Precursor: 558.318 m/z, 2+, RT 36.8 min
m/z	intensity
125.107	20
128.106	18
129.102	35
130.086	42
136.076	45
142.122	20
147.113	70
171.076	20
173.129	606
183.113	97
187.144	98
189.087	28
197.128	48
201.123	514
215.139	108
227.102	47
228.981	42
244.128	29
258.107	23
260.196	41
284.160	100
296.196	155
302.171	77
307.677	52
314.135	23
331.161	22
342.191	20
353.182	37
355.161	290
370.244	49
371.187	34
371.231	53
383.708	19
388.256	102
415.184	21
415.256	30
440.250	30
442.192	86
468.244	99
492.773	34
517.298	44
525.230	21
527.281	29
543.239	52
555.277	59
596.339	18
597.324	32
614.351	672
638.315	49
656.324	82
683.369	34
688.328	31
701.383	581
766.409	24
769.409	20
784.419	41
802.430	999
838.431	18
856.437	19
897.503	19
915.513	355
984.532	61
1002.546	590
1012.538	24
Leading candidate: ISITSPEQIK (prob. 0.99)
PTMs: none
Formula: C49H86N12O17
Bonds covered: 9 of 9
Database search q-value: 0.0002
Observed mass: 1114.621 Da
Stretches of unproven order: none
Marked peaks:
125.107	20	unknown
128.106	18	unknown
129.102	35	y1-H2O
130.086	42	y1-NH3
136.076	45	unknown
142.122	20	unknown
147.113	70	y1
171.076	20	internal-TS-H2O
173.129	606	a2
183.113	97	b2-H2O
187.144	98	internal-IT-CO
189.087	28	internal-TS
197.128	48	internal-IT-H2O
201.123	514	b2
215.139	108	internal-IT
227.102	47	internal-PE
228.981	42	unknown
244.128	29	unknown
258.107	23	internal-EQ
260.196	41	y2
284.160	100	internal-SIT-H2O
296.196	155	b3-H2O
302.171	77	internal-SIT
307.677	52	y5(2+)
314.135	23	internal-SPE
331.161	22	unknown
342.191	20	y6-H2O(2+)
353.182	37	unknown
355.161	290	internal-PEQ
370.244	49	y3-H2O
371.187	34	unknown
371.231	53	y3-NH3
383.708	19	unknown
388.256	102	y3
415.184	21	internal-TSPE
415.256	30	b4
440.250	30	unknown
442.192	86	internal-SPEQ
468.244	99	internal-PEQI
492.773	34	y9-H2O(2+)
517.298	44	y4
525.230	21	unknown
527.281	29	unknown
543.239	52	unknown
555.277	59	unknown
596.339	18	y5-H2O
597.324	32	y5-NH3
614.351	672	y5
638.315	49	unknown
656.324	82	unknown
683.369	34	y6-H2O
688.328	31	unknown
701.383	581	y6
766.409	24	unknown
769.409	20	unknown
784.419	41	y7-H2O
802.430	999	y7
838.431	18	b8-H2O
856.437	19	b8
897.503	19	y8-H2O
915.513	355	y8
984.532	61	y9-H2O
1002.546	590	y9
1012.538	24	unknown

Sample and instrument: Conditions of this sample: organism: Metallosphaera javensis; material: whole cells; treatment: none (host monoculture). Proteins were digested with trypsin. The measurements used Orbitrap Exploris 480 as the mass spectrometer and HCD for fragmentation.